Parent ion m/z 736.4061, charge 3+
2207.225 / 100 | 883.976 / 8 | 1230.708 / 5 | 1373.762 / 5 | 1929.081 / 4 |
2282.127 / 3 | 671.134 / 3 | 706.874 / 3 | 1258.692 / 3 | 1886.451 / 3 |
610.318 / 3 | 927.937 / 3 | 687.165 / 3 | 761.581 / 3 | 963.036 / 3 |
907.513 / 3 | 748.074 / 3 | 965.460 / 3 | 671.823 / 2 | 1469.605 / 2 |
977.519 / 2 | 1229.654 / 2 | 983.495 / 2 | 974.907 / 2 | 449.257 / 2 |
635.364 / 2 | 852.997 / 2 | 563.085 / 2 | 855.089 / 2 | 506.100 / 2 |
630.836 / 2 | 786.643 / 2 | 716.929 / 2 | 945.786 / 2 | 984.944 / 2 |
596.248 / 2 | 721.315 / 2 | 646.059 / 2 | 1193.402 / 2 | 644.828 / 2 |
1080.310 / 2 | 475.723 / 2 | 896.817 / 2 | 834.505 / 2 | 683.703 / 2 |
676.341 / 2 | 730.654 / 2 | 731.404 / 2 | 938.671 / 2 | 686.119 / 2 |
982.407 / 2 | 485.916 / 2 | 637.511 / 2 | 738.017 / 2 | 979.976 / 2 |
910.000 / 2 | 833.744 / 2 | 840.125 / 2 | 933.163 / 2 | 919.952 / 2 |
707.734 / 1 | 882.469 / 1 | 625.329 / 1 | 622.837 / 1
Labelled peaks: y8 (977.519), y11 (1258.692), y12 (1373.762), y16 2+ (883.976), b6 (635.364), b8 (834.505), b12 (1230.708), b17 2+ (907.513), b18 (1929.081), y6-H2O (731.404), precursor (2207.225)
Ranked matches:
1. SPKKPPAKDPLADLNIKDFL, 90%
Elemental formula: C102H167N25O29
Backbone bonds with an ion: 7 of 19
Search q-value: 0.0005
From protein: Clathrin coat assembly protein AP180 (Snap91, Q05140)
Position in protein: 896-915

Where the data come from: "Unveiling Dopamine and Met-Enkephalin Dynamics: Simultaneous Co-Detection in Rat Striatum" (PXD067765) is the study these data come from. Material from Rattus norvegicus was analysed. Recorded for this sample: material: striatal slice releasate; extract: C18 microbead capture. Peptides analyzed as is, no protease digest. Spectra were acquired on timsTOF Pro 2.